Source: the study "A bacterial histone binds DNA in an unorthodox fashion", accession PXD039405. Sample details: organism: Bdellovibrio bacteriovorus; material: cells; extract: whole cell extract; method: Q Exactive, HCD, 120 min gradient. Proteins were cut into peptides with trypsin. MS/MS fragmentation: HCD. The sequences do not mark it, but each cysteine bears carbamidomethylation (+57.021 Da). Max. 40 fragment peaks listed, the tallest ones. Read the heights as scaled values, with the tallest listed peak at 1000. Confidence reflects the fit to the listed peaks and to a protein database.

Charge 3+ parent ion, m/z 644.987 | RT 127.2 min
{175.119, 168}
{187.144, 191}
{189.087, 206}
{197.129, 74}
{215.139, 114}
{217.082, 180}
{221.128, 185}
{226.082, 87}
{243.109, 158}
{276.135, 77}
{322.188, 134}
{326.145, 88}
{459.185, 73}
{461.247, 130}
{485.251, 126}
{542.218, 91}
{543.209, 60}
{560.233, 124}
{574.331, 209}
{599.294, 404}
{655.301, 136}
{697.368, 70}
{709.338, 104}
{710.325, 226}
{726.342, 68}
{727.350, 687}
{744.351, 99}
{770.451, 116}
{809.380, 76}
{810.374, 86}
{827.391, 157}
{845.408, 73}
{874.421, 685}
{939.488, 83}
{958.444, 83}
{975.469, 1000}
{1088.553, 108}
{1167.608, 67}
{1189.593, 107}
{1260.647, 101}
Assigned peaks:
| m/z | ion |
|---|---|
| 175.12 | y1 |
| 187.14 | TL-CO internal |
| 189.09 | a2 |
| 197.13 | TL-H2O internal |
| 215.14 | TL internal |
| 217.08 | b2 |
| 243.11 | NQ internal |
| 276.14 | FQ internal |
| 322.19 | y2 |
| 459.19 | b4 |
| 485.25 | y3 |
| 542.22 | b5-H2O |
| 543.21 | b5-NH3 |
| 560.23 | b5 |
| 599.29 | y4 |
| 655.30 | b6-H2O |
| 710.33 | y5-NH3 |
| 726.34 | b7-H2O |
| 727.35 | y5 |
| 744.35 | b7 |
| 827.39 | b8-H2O |
| 845.41 | b8 |
| 874.42 | y6 |
| 958.44 | y7-NH3 |
| 975.47 | y7 |
| 1088.55 | y8 |
| 1189.59 | y9 |
| 1260.65 | y10 |
Best candidate: SENQTLATITFQNYFR - very strong, 99%
Formula: C86H129N23O28
Calculated monoisotopic mass: 1931.9377 Da
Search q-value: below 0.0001
Protein: Protein translocase subunit SecA (secA, Q6MR29)
Protein's organism: Bdellovibrio bacteriovorus
Stretches of unproven order: S1-E2, N3-Q4